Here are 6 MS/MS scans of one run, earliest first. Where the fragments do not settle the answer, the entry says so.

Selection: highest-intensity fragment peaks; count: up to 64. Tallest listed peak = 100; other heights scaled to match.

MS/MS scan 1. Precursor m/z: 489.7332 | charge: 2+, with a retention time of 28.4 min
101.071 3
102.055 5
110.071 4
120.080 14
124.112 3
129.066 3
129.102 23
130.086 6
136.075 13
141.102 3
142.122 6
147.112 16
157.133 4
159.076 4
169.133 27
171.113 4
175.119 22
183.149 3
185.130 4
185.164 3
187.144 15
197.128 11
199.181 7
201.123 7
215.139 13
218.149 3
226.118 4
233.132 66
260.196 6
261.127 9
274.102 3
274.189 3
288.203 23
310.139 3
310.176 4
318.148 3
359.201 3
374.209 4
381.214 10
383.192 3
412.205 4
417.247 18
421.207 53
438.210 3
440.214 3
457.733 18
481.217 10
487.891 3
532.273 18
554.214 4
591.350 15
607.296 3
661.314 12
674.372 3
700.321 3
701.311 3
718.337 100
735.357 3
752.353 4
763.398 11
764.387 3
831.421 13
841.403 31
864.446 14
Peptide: M[+15.9949]LADDELR
Estimated probability: 95%
Next best: none found
Peak assignments:
* 102.055 = immonium E
* 175.119 = y1
* 197.128 = b2-CH4SO
* 233.132 = a2
* 261.127 = b2
* 288.203 = y2
* 383.192 = b4-CH4SO
* 417.247 = y3
* 457.733 = parent-CH4SO^2
* 481.217 = parent-NH3^2
* 532.273 = y4
* 700.321 = y6-H2O
* 701.311 = y6-NH3
* 718.337 = y6
* 831.421 = y7

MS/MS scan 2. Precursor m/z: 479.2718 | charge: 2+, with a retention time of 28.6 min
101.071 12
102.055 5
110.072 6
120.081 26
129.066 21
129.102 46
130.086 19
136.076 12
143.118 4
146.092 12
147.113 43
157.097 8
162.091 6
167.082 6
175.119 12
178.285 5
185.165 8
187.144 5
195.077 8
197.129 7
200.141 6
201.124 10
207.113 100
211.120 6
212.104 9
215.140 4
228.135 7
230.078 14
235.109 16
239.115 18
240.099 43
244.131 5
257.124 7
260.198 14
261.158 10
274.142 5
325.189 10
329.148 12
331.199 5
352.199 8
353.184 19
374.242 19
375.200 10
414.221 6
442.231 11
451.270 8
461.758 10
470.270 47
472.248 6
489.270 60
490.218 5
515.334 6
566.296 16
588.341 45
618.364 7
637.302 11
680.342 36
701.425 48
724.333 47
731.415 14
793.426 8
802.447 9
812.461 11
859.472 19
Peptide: QQLVDNLK
Estimated probability: 98%
Next best: none found
Peak assignments:
* 101.071 = a1
* 129.102 = y1-H2O
* 130.086 = y1-NH3
* 147.113 = y1
* 200.141 = internal NL-CO
* 228.135 = internal NL
* 230.078 = internal DN
* 239.115 = b2-H2O
* 240.099 = b2-NH3
* 257.124 = b2
* 260.198 = y2
* 329.148 = internal VDN
* 352.199 = b3-H2O
* 353.184 = b3-NH3
* 374.242 = y3
* 442.231 = internal LVDN
* 451.270 = b4-H2O
* 470.270 = parent-H2O^2
* 472.248 = y4-NH3
* 489.270 = y4
* 566.296 = b5-H2O
* 588.341 = y5
* 680.342 = b6-H2O
* 701.425 = y6
* 793.426 = b7-H2O
* 812.461 = y7-NH3

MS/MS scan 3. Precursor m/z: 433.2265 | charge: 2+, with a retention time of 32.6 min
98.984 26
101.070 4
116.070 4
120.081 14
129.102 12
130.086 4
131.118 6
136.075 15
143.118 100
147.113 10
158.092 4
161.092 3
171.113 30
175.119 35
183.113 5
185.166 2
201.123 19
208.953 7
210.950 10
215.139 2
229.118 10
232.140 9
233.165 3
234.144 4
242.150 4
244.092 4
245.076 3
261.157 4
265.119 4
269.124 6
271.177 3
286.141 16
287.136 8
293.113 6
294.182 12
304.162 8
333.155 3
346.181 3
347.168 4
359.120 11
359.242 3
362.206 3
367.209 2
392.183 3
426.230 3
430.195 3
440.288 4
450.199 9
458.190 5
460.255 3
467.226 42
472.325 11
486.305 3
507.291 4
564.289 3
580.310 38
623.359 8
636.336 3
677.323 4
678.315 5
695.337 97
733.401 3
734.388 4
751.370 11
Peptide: GLDIYER
Estimated probability: 90%
Next best: none found
Peak assignments:
* 136.075 = immonium Y
* 143.118 = a2
* 158.092 = y1-NH3
* 171.113 = b2
* 175.119 = y1
* 201.123 = internal LD-CO
* 229.118 = internal LD
* 265.119 = internal YE-CO
* 286.141 = b3
* 287.136 = y2-NH3
* 293.113 = internal YE
* 304.162 = y2
* 392.183 = internal DIY
* 450.199 = y3-NH3
* 467.226 = y3
* 580.310 = y4
* 677.323 = y5-H2O
* 678.315 = y5-NH3
* 695.337 = y5

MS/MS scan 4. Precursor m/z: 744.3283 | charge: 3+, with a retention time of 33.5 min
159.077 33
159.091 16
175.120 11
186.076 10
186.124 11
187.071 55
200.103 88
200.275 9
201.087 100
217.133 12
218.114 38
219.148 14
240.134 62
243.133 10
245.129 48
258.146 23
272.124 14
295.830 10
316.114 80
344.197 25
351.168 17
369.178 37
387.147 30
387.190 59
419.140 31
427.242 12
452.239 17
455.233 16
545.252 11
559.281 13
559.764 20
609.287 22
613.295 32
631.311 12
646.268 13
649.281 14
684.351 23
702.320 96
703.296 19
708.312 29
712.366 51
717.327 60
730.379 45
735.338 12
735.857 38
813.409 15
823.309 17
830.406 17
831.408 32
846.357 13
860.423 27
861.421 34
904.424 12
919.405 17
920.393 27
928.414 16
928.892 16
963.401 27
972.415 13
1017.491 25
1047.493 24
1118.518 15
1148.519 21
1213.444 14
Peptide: none found

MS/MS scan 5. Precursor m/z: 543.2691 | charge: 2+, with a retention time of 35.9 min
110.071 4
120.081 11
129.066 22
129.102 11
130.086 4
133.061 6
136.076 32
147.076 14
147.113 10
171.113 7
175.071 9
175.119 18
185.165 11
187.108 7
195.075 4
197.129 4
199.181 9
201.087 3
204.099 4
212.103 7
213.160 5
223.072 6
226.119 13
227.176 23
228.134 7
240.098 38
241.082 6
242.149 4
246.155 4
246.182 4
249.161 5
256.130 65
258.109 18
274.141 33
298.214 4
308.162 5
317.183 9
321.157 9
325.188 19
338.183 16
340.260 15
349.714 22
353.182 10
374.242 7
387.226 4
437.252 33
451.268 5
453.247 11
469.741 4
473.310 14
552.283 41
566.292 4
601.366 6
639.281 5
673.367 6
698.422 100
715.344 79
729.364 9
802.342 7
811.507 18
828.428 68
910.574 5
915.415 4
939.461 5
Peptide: EQIYDVYR
Estimated probability: 98%
Next best: none found
Peak assignments:
* 136.076 = immonium Y
* 175.119 = y1
* 240.098 = b2-H2O
* 241.082 = b2-NH3
* 258.109 = b2
* 321.157 = y2-NH3
* 338.183 = y2
* 353.182 = b3-H2O
* 437.252 = y3
* 469.741 = y7-H2O^2
* 552.283 = y4
* 715.344 = y5
* 828.428 = y6
* 939.461 = y7-NH3
Probable co-eluting peptide: SSVLPQVQVK, charge 2, m/z 542.82; its peaks: y1 147.113, b2 175.071, y2 246.182, b3 274.141, y3 374.242, b4 387.226, y4 473.310, y5 601.366, y6 698.422, y7 811.507, y8 910.574

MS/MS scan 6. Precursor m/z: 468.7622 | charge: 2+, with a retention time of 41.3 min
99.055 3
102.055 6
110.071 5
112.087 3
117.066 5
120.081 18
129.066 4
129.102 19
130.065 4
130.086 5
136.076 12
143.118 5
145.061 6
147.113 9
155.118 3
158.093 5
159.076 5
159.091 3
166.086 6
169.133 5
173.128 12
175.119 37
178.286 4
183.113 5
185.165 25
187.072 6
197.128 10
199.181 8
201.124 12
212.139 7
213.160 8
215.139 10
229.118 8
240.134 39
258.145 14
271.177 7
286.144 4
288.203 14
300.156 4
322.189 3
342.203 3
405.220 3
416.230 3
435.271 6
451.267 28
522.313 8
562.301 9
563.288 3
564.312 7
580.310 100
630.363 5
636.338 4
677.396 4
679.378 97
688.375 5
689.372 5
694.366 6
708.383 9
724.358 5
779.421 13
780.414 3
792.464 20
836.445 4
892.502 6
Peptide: GSLVEYLR
Estimated probability: 95%
Next best: none found
Peak assignments:
* 102.055 = immonium E
* 112.087 = immonium R-NH3
* 117.066 = a2
* 136.076 = immonium Y
* 145.061 = b2
* 158.093 = y1-NH3
* 173.128 = internal SL-CO
* 175.119 = y1
* 183.113 = internal SL-H2O
* 185.165 = internal LV-CO
* 201.124 = internal SL
* 213.160 = internal LV
* 229.118 = internal VE
* 240.134 = b3-H2O
* 258.145 = b3
* 271.177 = y2-NH3
* 288.203 = y2
* 342.203 = internal LVE
* 451.267 = y3
* 562.301 = y4-H2O
* 563.288 = y4-NH3
* 580.310 = y4
* 679.378 = y5
* 792.464 = y6

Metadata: Experimental condition: organism: Pseudodiploria strigosa; material: coral nubbin (tissue with skeleton). The peptides result from digestion with trypsin. Source instrument: Orbitrap Fusion Lumos.